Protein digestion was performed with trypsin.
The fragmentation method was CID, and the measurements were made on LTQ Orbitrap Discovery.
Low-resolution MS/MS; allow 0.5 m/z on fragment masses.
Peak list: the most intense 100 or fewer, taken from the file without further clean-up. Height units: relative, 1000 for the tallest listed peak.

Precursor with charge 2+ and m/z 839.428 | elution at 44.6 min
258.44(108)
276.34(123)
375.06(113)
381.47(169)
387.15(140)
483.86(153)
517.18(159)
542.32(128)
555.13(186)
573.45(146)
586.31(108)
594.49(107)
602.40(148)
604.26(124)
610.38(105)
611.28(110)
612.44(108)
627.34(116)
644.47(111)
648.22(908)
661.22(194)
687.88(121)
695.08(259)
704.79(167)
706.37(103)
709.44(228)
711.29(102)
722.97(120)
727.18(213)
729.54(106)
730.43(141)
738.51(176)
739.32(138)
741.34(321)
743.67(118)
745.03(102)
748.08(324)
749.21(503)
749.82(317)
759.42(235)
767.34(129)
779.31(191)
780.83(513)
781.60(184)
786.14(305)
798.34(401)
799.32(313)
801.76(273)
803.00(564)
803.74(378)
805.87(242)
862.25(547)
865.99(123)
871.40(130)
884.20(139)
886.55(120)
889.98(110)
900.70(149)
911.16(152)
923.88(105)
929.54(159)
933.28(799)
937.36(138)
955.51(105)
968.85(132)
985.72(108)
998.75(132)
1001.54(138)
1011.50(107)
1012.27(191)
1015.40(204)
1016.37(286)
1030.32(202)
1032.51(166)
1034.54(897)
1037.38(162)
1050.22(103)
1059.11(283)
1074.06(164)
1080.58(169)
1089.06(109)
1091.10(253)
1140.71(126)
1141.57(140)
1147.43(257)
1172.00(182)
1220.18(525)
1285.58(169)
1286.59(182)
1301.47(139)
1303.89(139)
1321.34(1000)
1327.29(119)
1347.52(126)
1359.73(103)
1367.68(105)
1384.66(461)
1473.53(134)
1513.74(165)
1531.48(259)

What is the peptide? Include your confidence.
#1 VGEATE[Carbamidomethyl]TALTC[Carbamidomethyl]LVEK | 0.90

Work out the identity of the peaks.
| m/z | ion |
|---|---|
| 375.06 | y3 |
| 648.22 | y5 |
| 749.21 | y6 |
| 862.25 | y7 |
| 933.28 | y8 |
| 1034.54 | y9 |
| 1220.18 | y10 |
| 1321.34 | y11 |
| 661.22 | y11^2 |
| 745.03 | b7 |
| 1030.32 | b10 |
| 1531.48 | b14 |
| 1016.37 | y9-H2O |
| 727.18 | b7-H2O |
| 911.16 | b9-H2O |
| 1012.27 | b10-H2O |

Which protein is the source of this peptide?
Sarcoplasmic/endoplasmic reticulum calcium ATPase 2 (Atp2a2, O55143), residues 437 to 451 (shared; other genes: 1).

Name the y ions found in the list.
y3, y5, y6, y7, y8, y9, y10 and y11.

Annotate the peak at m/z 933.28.
Peak at m/z 933.28, assigned y8: the last 8 residues (ALTCLVEK), charge 1+.